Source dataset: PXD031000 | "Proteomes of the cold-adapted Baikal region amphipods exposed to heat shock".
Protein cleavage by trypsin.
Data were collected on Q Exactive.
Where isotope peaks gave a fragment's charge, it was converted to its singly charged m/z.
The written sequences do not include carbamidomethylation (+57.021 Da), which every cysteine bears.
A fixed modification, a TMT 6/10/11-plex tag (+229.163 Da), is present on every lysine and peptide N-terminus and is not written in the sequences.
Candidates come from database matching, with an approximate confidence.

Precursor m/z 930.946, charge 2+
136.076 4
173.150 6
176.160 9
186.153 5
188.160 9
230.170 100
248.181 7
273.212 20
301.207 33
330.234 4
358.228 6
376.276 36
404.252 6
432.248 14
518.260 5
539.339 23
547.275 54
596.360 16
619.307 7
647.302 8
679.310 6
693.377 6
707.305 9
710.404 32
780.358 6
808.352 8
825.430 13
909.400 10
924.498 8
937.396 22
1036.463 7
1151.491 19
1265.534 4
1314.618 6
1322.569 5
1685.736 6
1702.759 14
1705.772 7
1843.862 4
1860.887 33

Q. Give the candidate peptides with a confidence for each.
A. AMDCTEVDNGYK
Match probability: 99%

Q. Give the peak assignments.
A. imm. Y (136.076), tag ion (230.170), a1 (273.212), b1 (301.207), y1 (376.276), a2 (404.252), b2 (432.248), y2 (539.339), b3 (547.275), y3 (596.360), a4 (679.310), y4-NH3 (693.377), b4 (707.305), y4 (710.404), a5 (780.358), b5 (808.352), y5 (825.430), a6 (909.400), y6 (924.498), b6 (937.396), b7 (1036.463), b8 (1151.491), b9 (1265.534), y9 (1314.618), precursor (1860.887)